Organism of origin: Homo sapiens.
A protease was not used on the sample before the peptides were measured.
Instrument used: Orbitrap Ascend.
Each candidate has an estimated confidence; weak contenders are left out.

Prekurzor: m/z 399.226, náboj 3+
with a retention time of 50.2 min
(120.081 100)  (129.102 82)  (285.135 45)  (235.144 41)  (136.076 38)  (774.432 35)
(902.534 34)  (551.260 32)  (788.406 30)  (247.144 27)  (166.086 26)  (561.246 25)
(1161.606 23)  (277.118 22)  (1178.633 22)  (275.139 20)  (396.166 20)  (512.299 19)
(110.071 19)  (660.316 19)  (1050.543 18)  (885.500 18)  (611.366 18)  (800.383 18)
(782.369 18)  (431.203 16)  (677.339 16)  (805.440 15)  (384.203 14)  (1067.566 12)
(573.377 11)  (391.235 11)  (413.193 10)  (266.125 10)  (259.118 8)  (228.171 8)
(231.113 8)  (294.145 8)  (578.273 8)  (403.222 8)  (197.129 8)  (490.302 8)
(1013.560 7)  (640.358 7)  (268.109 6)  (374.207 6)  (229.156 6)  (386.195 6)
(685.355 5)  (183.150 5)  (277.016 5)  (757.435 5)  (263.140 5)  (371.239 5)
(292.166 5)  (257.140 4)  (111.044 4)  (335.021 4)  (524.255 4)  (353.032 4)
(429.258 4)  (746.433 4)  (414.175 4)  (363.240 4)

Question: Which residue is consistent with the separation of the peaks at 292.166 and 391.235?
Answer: Gap of 99.069 observed, consistent with residue mass 99.068 for valine (V).

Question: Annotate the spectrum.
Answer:
166.086  y(1)
294.145  y(2)
431.203  y(3)
578.273  y(4)
677.339  y(5)
805.440  y(6)
403.222  y(6)^2
1067.566  y(8)
292.166  b(2)
391.235  b(3)
902.534  b(7)
277.118  y(2)-NH3
413.193  y(3)-H2O
414.175  y(3)-NH3
561.246  y(4)-NH3
660.316  y(5)-NH3
788.406  y(6)-NH3
1050.543  y(8)-NH3
275.139  b(2)-NH3
374.207  b(3)-NH3
885.500  b(7)-NH3
1013.560  b(8)-NH3
363.240  a(3)
228.171  int(VK)
235.144  int(YV-CO)
247.144  int(VF)
257.140  int(FH-CO)
263.140  int(YV)
266.125  int(HQ)
285.135  int(FH)
384.203  int(VFH)
490.302  int(YVKV)
512.299  int(KVFH)
110.071  immonium H
120.081  immonium F
136.076  immonium Y

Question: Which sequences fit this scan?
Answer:
  KYVKVFHQF | 99%